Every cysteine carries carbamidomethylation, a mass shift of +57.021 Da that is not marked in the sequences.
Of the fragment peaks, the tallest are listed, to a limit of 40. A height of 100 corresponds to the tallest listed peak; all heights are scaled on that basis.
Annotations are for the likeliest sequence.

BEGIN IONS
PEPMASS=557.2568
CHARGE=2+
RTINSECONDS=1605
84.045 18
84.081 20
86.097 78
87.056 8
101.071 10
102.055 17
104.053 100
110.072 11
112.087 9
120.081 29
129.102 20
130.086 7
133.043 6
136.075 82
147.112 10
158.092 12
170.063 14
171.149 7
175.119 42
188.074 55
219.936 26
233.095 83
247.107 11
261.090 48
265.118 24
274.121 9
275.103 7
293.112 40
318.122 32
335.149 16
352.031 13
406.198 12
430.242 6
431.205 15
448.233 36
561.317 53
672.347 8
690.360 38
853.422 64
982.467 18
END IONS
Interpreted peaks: 84.045 = immonium E-H2O, 86.097 = immonium L/I, 102.055 = immonium E, 104.053 = immonium M, 112.087 = immonium R-NH3, 133.043 = immonium C(cam), 136.075 = immonium Y, 158.092 = y1-NH3, 175.119 = y1, 233.095 = a2, 261.090 = b2, 265.118 = int EY-CO, 274.121 = int LC, 275.103 = int EY-H2O, 293.112 = int EY, 318.122 = y2-NH3, 335.149 = y2, 406.198 = int YEI, 431.205 = y3-NH3, 448.233 = y3, 561.317 = y4, 672.347 = y5-H2O, 690.360 = y5, 853.422 = y6, 982.467 = y7
First choice: MEYEILCR [0.99]
Modified residues: only the fixed ones
Theoretical neutral mass: 1112.4995 Da
Protein match: Heat shock protein 90, putative (PF3D7_1443900, Q8IL32)
Location: 665-672

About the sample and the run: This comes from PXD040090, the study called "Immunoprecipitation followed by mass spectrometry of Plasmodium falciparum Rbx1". The sample material stems from Plasmodium falciparum 3D7. Digestion: trypsin. Mass spectrometer: Q Exactive HF. Fragmentation method: HCD.